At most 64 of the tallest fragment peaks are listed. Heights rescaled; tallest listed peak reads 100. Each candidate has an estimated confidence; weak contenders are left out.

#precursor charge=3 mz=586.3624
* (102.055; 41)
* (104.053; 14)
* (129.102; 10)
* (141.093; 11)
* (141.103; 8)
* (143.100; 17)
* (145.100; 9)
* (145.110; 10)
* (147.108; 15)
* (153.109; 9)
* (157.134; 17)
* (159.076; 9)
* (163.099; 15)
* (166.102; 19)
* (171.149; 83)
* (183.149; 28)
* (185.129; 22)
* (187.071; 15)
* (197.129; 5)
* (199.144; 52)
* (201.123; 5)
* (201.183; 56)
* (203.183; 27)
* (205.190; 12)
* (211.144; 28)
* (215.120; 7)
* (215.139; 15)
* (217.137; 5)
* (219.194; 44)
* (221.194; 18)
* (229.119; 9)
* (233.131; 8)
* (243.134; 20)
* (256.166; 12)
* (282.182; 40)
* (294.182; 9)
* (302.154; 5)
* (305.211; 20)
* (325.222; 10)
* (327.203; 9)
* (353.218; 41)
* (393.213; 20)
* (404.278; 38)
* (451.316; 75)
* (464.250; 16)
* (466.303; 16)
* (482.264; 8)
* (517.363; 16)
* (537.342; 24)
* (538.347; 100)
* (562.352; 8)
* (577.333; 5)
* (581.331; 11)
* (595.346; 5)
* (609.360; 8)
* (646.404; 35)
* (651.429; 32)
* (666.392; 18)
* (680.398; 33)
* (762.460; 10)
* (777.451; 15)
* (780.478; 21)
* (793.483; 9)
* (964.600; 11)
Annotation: 451.316: y1 +K[iTRAQ8plex] | 538.347: y2 +S | 651.429: y3 +L | 780.478: y4 +E | 964.600: y6 +AL | 199.144: b2 +VV | 609.360: b6 | 680.398: b7 +A | 793.483: b8 +I | 762.460: y4-H2O | 171.149: a2 | 256.166: LAA internal | 282.182: PLA internal | 327.203: AAIA internal | 353.218: PLAA internal | 466.303: PLAAI internal | 537.342: PLAAIA internal | 102.055: imm. E | 305.211: cleaved tag
Best hit: VVEPLAAIALELSK[iTRAQ8plex], 0.99
Mods: an iTRAQ 8-plex tag on K14; Calculated monoisotopic mass: 1756.0653 Da; Cleavages seen: 8 of 13; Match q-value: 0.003; From protein: Uncharacterized protein (PCOR1329_LOCUS40344, A0ABN9TLZ2); Order not fixed by the main ion series: E3-A6, A9-L10

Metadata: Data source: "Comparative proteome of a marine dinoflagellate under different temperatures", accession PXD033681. organism=Prorocentrum donghaiense. Conditions of this sample: material: cells; medium: K medium in filtered seawater (30 psu); itraq mix: 19, 22, 25 and 28 °C, two biological replicates each. The digesting enzyme was trypsin. Peptides were fragmented with HCD and the spectra were recorded on Q Exactive.